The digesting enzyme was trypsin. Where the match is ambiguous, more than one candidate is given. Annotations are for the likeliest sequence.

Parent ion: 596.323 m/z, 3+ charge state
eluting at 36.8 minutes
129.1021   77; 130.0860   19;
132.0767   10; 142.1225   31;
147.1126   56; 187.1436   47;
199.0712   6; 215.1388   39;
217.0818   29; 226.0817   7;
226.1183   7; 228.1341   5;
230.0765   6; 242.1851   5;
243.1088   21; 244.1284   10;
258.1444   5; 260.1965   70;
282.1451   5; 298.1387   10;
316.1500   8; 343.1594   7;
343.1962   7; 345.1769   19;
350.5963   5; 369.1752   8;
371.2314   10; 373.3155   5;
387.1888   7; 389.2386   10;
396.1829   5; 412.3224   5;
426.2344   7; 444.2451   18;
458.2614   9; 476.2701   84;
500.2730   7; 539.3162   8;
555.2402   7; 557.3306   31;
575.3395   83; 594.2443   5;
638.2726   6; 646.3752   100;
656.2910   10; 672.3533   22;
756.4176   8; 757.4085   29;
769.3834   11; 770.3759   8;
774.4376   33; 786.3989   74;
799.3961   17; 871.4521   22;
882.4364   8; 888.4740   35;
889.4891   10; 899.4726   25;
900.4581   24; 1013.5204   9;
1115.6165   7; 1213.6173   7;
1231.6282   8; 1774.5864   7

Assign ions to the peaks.
147.11 (y1 +K), 260.20 (y2 +I), 389.24 (y3 +E), 476.27 (y4 +S), 575.34 (y5 +V), 646.38 (y6 +A), 774.44 (y7 +Q), 888.47 (y8 +N), 1115.62 (y10 +NL), 215.14 (b2 +IT), 458.26 (b4 +DK), 557.33 (b5 +V), 672.35 (b6 +D), 786.40 (b7 +N), 899.47 (b8 +L), 1013.52 (b9 +N), 129.10 (y1-18), 130.09 (y1-17), 242.19 (y2-18), 371.23 (y3-18), 756.42 (y7-18), 757.41 (y7-17), 871.45 (y8-17), 1213.62 (y11-17), 539.32 (b5-18), 187.14 (a2), 199.07 (internal-TD-18), 217.08 (internal-TD), 228.13 (internal-NL), 230.08 (internal-DN), 243.11 (internal-NQ), 244.13 (internal-DK), 258.14 (internal-AVS), 298.14 (internal-VSE-18), 316.15 (internal-VSE), 343.16 (internal-DNL), 343.20 (internal-DKV), 345.18 (internal-TDK), 387.19 (internal-AVSE), 444.25 (internal-TDKV)

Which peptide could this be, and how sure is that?
ITDKVDNLNQAVSEIK
Reliability: 99%

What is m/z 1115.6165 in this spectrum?
For m/z 1115.6165, the assignment is y10: the last 10 residues (NLNQAVSEIK), charge 1+.